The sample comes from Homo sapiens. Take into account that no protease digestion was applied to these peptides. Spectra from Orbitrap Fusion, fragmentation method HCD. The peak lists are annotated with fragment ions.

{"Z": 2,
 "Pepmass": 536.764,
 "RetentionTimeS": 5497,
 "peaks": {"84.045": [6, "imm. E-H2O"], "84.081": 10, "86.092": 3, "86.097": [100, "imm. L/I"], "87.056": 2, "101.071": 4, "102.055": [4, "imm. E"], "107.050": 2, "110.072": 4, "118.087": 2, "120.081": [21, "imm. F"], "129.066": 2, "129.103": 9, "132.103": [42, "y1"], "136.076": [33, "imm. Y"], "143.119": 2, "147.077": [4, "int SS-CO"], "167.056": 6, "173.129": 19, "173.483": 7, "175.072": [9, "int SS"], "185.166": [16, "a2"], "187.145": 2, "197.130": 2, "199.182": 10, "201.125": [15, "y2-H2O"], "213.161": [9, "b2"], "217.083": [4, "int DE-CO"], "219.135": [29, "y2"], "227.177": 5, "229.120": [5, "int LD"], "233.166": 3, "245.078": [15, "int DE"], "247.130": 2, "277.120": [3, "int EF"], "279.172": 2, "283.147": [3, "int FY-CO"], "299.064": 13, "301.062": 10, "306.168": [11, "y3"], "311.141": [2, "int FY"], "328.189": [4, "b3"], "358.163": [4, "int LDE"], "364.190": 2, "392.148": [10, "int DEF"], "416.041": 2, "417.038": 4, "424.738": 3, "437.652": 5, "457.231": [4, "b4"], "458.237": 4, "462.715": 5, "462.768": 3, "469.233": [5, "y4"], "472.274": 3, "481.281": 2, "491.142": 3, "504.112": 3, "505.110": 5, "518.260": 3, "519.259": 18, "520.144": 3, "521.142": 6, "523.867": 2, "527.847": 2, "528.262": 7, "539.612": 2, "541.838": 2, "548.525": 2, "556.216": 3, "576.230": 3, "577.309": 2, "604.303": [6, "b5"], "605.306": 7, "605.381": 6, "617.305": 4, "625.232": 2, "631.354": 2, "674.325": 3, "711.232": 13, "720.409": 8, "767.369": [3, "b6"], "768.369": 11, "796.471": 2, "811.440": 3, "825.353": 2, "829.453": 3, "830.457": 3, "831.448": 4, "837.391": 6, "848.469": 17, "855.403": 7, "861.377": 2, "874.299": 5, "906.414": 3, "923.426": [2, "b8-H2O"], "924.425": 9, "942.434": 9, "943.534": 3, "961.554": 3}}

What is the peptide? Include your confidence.
#1 VLDEFYSSL, probability 99%

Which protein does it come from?
GPN-loop GTPase 1 (GPN1, Q9HCN4), residues 230 to 238.

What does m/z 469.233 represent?
m/z 469.233 represents y4, namely the last 4 residues (YSSL), charge 1+.

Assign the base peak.
Ion: imm. L/I. m/z: 86.097. Corresponds to the immonium ion of leucine or isoleucine.

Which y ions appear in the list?
y1, y2, y3 and y4.